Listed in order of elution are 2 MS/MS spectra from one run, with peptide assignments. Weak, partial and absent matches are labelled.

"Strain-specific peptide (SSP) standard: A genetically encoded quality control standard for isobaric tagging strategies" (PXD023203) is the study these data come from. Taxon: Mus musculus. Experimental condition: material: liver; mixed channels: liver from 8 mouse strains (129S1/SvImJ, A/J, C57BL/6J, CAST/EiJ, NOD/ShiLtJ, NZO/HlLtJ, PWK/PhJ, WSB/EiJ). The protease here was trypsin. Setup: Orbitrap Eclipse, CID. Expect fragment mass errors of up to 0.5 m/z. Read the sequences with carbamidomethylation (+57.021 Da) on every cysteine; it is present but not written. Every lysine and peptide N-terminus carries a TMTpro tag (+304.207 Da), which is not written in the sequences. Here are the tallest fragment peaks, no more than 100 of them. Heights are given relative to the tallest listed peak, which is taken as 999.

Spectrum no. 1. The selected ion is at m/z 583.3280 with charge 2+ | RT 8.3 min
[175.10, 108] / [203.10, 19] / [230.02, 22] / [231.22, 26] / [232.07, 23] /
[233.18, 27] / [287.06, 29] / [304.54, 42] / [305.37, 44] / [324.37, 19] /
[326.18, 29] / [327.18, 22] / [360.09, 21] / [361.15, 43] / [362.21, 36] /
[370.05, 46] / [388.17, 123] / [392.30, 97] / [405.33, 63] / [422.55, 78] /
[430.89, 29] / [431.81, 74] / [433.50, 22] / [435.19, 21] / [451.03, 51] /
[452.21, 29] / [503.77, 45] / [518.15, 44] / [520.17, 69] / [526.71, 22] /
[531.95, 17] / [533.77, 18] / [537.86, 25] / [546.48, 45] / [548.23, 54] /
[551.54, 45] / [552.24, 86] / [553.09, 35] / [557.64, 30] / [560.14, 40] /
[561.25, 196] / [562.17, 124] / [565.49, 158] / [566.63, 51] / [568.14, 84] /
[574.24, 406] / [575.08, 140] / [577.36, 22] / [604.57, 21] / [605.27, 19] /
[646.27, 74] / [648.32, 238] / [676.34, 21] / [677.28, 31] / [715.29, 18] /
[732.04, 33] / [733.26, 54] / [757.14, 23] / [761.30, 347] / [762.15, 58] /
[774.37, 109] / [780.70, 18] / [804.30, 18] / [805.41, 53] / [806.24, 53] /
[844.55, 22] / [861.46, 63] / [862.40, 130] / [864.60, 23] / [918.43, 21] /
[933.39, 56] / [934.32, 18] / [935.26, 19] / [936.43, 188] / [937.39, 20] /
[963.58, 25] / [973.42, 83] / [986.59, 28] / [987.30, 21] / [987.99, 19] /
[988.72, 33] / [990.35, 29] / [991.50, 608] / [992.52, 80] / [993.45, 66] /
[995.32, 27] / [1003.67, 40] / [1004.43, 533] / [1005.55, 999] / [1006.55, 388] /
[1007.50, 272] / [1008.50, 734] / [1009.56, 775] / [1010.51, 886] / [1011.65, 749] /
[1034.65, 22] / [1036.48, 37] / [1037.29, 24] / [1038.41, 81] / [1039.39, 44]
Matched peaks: 175.10 is y1, 287.06 is y2-NH3, 388.17 is y3-NH3 or y7 2+, 392.30 is b1, 520.17 is b2, 574.24 is precursor-H2O 2+, 577.36 is b3, 646.27 is y6, 648.32 is b4, 761.30 is b5, 762.15 is b5 M+1, 774.37 is y7, 844.55 is b6-H2O, 862.40 is b6, 973.42 is b7-H2O, 991.50 is b7, 992.52 is b7 M+1
Proposed peptide: SQGAITER
ID confidence: very likely
Calculated mass: 1164.6423 Da; Precursor error: -0.8 ppm; Matched intensity: 23%; Protein's organism: Mus musculus

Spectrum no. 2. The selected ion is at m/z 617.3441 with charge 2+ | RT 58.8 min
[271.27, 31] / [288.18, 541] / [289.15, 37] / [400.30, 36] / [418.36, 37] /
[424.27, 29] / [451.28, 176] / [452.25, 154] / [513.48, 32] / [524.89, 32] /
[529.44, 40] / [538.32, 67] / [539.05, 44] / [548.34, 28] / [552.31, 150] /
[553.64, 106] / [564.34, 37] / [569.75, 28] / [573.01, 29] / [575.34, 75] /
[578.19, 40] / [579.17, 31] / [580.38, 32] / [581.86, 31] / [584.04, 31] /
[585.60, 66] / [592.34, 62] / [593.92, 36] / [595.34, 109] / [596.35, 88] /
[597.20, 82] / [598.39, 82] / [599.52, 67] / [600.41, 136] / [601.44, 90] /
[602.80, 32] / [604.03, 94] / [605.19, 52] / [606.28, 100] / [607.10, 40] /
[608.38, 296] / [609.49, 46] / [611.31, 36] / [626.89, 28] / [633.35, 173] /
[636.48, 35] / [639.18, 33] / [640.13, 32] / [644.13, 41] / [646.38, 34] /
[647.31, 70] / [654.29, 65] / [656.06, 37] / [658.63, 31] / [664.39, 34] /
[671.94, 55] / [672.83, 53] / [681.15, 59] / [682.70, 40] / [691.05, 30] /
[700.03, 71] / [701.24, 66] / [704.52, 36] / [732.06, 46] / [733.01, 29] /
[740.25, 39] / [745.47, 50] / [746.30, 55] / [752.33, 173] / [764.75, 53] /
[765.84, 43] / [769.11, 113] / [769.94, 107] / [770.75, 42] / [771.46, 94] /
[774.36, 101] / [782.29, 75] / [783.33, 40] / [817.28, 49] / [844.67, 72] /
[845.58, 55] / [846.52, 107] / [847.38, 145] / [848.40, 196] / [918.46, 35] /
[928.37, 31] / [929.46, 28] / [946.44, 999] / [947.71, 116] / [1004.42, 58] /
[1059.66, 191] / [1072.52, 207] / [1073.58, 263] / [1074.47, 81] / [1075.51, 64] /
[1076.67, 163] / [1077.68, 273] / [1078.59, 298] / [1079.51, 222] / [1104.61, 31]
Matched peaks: 288.18 is y2, 424.27 is a1, 452.25 is b1, 580.38 is y4, 608.38 is precursor-H2O 2+, 654.29 is b3, 782.29 is y6, 783.33 is y6 M+1, 928.37 is b5-H2O, 946.44 is b5, 1059.66 is b6
Proposed peptide: FTTYEIR
ID confidence: likely